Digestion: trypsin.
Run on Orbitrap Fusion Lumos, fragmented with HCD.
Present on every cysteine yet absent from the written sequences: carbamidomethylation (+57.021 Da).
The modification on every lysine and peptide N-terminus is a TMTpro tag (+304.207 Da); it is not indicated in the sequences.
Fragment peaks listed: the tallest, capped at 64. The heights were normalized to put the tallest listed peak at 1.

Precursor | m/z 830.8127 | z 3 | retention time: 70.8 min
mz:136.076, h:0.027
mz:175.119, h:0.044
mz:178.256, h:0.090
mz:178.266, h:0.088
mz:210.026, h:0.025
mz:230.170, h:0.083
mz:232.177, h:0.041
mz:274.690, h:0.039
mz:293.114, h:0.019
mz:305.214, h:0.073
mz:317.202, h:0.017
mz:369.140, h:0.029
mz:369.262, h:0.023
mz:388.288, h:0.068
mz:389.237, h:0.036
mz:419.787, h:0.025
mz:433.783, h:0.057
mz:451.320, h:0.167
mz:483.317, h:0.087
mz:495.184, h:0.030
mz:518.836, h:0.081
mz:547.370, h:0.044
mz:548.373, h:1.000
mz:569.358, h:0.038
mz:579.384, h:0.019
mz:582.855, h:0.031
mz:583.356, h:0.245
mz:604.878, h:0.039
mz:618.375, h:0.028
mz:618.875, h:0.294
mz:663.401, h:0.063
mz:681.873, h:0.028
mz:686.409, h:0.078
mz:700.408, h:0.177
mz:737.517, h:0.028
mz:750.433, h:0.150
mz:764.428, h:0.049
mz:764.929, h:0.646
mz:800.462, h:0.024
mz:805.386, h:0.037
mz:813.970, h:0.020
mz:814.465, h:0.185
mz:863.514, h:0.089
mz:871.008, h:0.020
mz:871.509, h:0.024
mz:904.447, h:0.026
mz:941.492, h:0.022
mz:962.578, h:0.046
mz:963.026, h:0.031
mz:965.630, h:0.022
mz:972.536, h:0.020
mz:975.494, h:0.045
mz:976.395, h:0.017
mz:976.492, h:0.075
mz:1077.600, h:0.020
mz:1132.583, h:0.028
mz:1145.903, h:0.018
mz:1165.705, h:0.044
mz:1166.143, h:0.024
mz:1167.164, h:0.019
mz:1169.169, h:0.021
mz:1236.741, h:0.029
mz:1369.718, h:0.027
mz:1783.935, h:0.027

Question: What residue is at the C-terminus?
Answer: K, that is, lysine.

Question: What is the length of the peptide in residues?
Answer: 14 residues long.

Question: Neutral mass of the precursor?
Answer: The neutral mass is 2489.416 Da, from (m/z − 1.00728) × 3.

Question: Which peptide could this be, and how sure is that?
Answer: KEVAEAYEVLSDPK
How sure: almost certain, 99%

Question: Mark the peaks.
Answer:
| m/z | ion |
|---|---|
| 136.076 | Imm-Y |
| 274.690 | y2(2+) |
| 293.114 | internal YE |
| 305.214 | cleaved tag |
| 369.262 | b1(2+) |
| 433.783 | b2(2+) |
| 451.320 | y1 |
| 483.317 | b3(2+) |
| 518.836 | b4(2+) |
| 548.373 | y2 |
| 583.356 | b5(2+) |
| 618.875 | b6(2+) |
| 663.401 | y3 |
| 700.408 | b7(2+) |
| 737.517 | b1 |
| 750.433 | y4 |
| 764.929 | b8(2+) |
| 814.465 | b9(2+) |
| 863.514 | y5 |
| 871.008 | b10(2+) |
| 871.509 | b10(2+) iso1 |
| 962.578 | y6 |
| 963.026 | b12-H2O(2+) |
| 965.630 | b3 |
| 1165.705 | b5 |
| 1236.741 | b6 |

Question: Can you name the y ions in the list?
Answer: y1, y2, y3, y4, y5 and y6.